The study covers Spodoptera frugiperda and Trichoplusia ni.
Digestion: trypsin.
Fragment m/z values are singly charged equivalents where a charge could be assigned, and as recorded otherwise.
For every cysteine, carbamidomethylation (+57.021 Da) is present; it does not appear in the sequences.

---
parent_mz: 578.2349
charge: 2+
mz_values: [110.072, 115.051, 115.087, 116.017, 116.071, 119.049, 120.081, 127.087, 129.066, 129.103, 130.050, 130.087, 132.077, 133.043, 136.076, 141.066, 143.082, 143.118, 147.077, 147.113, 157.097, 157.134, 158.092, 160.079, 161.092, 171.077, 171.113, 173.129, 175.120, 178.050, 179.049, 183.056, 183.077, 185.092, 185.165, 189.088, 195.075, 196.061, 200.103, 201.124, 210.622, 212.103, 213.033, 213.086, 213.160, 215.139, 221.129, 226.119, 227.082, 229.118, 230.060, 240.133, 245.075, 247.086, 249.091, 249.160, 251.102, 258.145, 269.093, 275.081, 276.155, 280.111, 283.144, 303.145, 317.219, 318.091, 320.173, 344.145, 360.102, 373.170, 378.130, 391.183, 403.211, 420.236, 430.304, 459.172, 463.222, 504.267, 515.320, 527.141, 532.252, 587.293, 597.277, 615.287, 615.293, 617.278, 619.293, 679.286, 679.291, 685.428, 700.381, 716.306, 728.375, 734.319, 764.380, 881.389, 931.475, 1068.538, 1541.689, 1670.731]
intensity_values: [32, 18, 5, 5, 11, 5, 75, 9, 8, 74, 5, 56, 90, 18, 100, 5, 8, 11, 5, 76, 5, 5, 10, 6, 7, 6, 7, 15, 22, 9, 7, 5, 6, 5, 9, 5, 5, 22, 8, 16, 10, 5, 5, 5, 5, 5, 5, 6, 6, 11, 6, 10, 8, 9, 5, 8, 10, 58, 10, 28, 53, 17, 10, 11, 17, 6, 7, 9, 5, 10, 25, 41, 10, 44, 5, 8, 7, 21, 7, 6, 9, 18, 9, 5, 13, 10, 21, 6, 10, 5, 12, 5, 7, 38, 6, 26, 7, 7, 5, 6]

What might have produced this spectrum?
NCFDDIDEK
ID confidence: very strong, 99%
Other possibilities: -

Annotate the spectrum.
imm(F) 120.081, y1-H2O 129.103, y1-NH3 130.087, imm(C(cam)) 133.043, y1 147.113, a2 247.086, y2-H2O 258.145, b2 275.081, y2 276.155, internal DDI 344.145, y3-H2O 373.170, internal FDD 378.130, y3 391.183, internal DDID 459.172, y4 504.267, y5 619.293, y6-H2O 716.306, y6 734.319, y7 881.389

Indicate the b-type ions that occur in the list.
b2.

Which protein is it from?
Uncharacterized protein LOC118276827 isoform X1 (LOC118276827, A0A9R0DFJ1, Spodoptera frugiperda), residues 150 to 158; the same sequence is also encoded elsewhere (other genes: 1).

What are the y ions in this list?
y1, y2, y3, y4, y5, y6 and y7.